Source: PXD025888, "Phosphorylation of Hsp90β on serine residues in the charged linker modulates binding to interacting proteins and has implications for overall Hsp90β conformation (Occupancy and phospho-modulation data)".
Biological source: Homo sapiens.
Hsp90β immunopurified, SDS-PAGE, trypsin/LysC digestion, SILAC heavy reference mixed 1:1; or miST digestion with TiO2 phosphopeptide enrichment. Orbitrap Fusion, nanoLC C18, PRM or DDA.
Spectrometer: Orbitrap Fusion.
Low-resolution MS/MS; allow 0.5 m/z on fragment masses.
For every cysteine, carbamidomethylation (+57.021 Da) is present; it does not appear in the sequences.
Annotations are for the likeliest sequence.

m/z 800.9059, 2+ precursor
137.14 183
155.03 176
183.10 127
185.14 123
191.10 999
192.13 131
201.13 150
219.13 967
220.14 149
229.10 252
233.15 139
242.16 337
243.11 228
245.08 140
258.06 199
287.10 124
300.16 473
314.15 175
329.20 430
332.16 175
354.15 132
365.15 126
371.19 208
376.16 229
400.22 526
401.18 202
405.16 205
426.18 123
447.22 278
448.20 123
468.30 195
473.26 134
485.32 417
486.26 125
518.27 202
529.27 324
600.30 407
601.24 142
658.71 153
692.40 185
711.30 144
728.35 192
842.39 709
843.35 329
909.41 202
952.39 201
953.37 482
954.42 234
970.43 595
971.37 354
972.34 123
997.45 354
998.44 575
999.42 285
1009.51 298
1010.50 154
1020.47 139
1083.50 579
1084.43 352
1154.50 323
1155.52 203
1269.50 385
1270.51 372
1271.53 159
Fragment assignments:
155.03: y1 +K[Label:13C(6)15N(2)]
242.16: y2 +S
329.20: y3 +S
400.22: y4 +A
529.27: y5 +E
600.30: y6 +A
728.35: y7 +Q
842.39: y8 +N
970.43: y9 +Q
1083.50: y10 +L
1154.50: y11 +A
1269.50: y12 +D
219.13: b2 +AF
332.16: b3 +L
447.22: b4 +D
518.27: b5 +A
137.14: y1-H2O
711.30: y7-NH3
201.13: b2-H2O
314.15: b3-H2O
191.10: a2
401.18: y4+i
601.24: y6+i
843.35: y8+i
971.37: y9+i
1084.43: y10+i
1155.52: y11+i
1270.51: y12+i
Best match: AFLDALQNQAEASSK[Label:13C(6)15N(2)] (0.99)
Theoretical neutral mass: 1599.7984 Da
Mass error: -0.7 ppm
Intensity explained: 57%
Bond coverage: 13 of 14
Organism: Homo sapiens
Measured neutral mass: 1599.797 Da